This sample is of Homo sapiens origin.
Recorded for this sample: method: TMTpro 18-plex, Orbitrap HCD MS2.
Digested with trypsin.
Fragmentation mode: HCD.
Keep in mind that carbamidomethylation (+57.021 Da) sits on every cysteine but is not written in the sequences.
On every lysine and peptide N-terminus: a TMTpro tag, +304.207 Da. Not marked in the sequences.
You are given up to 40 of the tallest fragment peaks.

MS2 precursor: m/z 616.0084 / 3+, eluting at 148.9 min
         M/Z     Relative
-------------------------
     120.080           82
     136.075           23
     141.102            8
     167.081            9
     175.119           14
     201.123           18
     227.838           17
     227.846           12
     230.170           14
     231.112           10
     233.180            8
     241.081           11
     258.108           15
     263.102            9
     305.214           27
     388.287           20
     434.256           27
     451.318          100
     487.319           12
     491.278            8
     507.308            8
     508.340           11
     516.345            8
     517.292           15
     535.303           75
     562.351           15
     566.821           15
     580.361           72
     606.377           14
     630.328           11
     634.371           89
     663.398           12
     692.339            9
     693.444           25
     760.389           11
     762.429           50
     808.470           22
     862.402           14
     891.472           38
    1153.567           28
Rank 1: ETVQEFDLEK
Posterior probability: 99%
Modifications: only the fixed ones; Formula: C70[13C]14H134N14[15N]4O27; Calculated mass: 1845.0017 Da; Precursor error: +0.9 ppm; Intensity explained: 74%; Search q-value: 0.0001; Protein's organism: Homo sapiens; Observed mass: 1845.003 Da
Fragment assignments: y1 451.318 | b3 634.371 | F immonium 120.080 | b2 535.303 | y2 580.361 | b4 762.429 | b5 891.472 | b7 1153.567 | b1 434.256 | cleaved tag 305.214 | y3 693.444 | y4 808.470 | internal TV 201.123 | y2-18 562.351 | internal QE 258.108 | b2-18 517.292 | a3 606.377 | internal FD 263.102 | a2 507.308